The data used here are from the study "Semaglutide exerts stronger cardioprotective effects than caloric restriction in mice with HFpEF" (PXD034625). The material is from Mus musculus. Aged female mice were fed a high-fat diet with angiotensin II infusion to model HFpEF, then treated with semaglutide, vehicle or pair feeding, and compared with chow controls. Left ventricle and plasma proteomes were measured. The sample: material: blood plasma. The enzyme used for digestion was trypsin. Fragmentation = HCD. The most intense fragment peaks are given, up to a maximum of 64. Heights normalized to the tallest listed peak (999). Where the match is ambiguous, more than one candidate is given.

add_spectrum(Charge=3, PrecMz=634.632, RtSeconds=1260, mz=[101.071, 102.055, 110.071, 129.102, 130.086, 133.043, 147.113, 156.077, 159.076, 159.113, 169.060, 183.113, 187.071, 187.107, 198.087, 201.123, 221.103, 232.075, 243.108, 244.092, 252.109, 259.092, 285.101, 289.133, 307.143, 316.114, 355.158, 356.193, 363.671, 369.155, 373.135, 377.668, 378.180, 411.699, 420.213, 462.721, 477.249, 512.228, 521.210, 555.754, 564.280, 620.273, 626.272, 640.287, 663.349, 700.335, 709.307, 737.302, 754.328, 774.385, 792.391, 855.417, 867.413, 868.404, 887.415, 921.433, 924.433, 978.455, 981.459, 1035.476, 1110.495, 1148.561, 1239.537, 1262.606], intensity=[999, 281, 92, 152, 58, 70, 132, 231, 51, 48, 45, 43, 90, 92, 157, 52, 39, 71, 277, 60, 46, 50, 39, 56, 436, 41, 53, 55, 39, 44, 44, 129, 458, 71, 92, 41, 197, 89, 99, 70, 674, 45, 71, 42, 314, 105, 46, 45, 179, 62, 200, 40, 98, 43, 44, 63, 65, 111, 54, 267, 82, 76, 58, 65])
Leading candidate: (+57.02)-ANLM(+15.99)HNLGGEEVSVAC(+57.02)K
Conf.: high, 85%
PTMs: carbamidomethylation on the N-terminus, oxidation on M4 and carbamidomethylation on C16 | Molecular formula: C77H128N24O28S2 | Calculated monoisotopic mass: 1900.8771 Da | Intensity explained: 87% | Bonds covered: 16 of 16 | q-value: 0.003 | Source protein: Alpha-2-HS-glycoprotein (Ahsg, P29699) | Protein positions: 232-248 | Organism: Mus musculus | Precursor neutral mass: 1900.874 Da
Interpreted peaks: 101.071: a1+; 102.055: immonium E; 110.071: immonium H; 129.102: y1-H2O+; 130.086: y1-NH3+; 133.043: immonium C(cam); 147.113: y1+; 159.076: internal-GE-CO; 159.113: internal-VS-CO; 169.060: internal-GE-H2O; 187.071: internal-GE; 187.107: internal-VS; 232.075: internal-AC(+57.02); 243.108: b2+; 244.092: internal-GGE; 252.109: internal-HN; 259.092: internal-EE; 285.101: internal-M(+15.99)H; 289.133: y2-H2O+; 307.143: y2+; 316.114: internal-GEE; 356.193: b3+; 369.155: b6-NH3++; 373.135: internal-GGEE; 377.668: b6++; 378.180: y3+; 462.721: b8++; 477.249: y4+; 512.228: internal-NLM(+15.99)H; 555.754: b10++; 564.280: y5+; 620.273: b11++; 640.287: b5+; 663.349: y6+; 700.335: y13++; 737.302: b6-NH3+; 754.328: b6+; 774.385: y7-H2O+; 792.391: y7+; 855.417: y16-CH4SO++; 867.413: b7+; 887.415: y16++; 921.433: y8+; 924.433: b8+; 978.455: y9+; 981.459: b9+; 1035.476: y10+; 1110.495: b10+; 1148.561: y11+; 1239.537: b11+; 1262.606: y12+